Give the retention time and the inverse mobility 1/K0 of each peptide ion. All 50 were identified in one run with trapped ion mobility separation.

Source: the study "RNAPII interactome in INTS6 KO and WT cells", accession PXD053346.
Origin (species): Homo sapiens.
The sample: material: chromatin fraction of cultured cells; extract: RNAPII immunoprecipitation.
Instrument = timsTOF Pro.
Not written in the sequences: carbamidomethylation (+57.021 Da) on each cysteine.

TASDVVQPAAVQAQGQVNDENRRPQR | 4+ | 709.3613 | 14.3 min | 0.919
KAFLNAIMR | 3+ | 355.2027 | 22.6 min | 0.715
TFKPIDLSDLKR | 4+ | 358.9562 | 23.9 min | 0.722
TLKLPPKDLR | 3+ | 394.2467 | 14.1 min | 0.763
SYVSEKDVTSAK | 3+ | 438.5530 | 10.7 min | 0.764
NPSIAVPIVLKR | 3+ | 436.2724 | 26.7 min | 0.759
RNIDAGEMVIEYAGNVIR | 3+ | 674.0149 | 35.8 min | 0.933
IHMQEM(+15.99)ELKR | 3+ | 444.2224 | 9.6 min | 0.746
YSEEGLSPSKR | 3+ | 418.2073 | 9.5 min | 0.747
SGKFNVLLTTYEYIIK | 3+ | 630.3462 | 40.4 min | 0.818
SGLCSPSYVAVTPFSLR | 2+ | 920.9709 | 34.9 min | 1.098
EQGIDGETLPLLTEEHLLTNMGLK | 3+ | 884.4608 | 42.4 min | 0.988
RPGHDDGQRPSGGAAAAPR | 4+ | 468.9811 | 5.2 min | 0.801
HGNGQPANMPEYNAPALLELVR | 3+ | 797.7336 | 35.7 min | 0.894
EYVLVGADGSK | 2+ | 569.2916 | 18.4 min | 0.862
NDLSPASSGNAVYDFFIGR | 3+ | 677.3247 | 41.4 min | 0.902
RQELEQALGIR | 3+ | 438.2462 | 20.7 min | 0.733
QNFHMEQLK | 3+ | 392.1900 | 14.9 min | 0.736
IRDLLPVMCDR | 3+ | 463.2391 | 25.9 min | 0.725
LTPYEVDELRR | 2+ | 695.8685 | 19.7 min | 0.979
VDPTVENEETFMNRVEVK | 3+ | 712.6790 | 26.7 min | 0.909
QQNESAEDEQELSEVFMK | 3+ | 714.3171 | 31.0 min | 0.952
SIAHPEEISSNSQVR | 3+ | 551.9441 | 12.6 min | 0.859
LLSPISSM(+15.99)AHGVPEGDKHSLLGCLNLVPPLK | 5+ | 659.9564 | 33.7 min | 0.877
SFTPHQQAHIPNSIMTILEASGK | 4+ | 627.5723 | 33.0 min | 0.878
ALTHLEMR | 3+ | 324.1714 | 13.8 min | 0.711
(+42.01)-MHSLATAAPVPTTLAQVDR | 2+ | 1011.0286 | 32.5 min | 1.174
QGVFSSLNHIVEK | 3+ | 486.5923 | 25.4 min | 0.780
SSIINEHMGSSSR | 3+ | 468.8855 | 12.6 min | 0.809
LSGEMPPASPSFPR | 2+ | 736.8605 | 23.4 min | 0.960
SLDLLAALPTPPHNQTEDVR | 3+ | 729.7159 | 34.2 min | 0.882
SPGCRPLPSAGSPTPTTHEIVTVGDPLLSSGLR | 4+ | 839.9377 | 30.0 min | 0.916
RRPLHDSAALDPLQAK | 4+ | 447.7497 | 14.3 min | 0.772
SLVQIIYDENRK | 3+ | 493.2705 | 26.4 min | 0.769
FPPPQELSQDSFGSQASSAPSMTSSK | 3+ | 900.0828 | 27.1 min | 0.959
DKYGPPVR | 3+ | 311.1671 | 9.9 min | 0.670
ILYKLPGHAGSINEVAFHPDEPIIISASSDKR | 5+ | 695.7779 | 28.6 min | 0.998
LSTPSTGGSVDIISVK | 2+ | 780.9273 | 25.7 min | 1.007
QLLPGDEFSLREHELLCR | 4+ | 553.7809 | 29.4 min | 0.823
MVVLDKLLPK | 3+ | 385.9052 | 29.8 min | 0.752
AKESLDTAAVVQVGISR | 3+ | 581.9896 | 23.2 min | 0.871
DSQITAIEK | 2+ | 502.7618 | 14.7 min | 0.805
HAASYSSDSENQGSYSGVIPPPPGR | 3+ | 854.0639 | 19.1 min | 0.907
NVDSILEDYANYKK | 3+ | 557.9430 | 28.3 min | 0.832
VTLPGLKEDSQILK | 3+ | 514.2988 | 26.6 min | 0.780
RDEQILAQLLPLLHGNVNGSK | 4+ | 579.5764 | 39.3 min | 0.850
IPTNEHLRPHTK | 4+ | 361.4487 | 7.0 min | 0.686
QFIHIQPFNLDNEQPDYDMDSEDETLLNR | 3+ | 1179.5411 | 37.0 min | 1.062
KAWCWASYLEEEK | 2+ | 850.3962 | 30.2 min | 1.067
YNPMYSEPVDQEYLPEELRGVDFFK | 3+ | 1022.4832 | 40.8 min | 1.029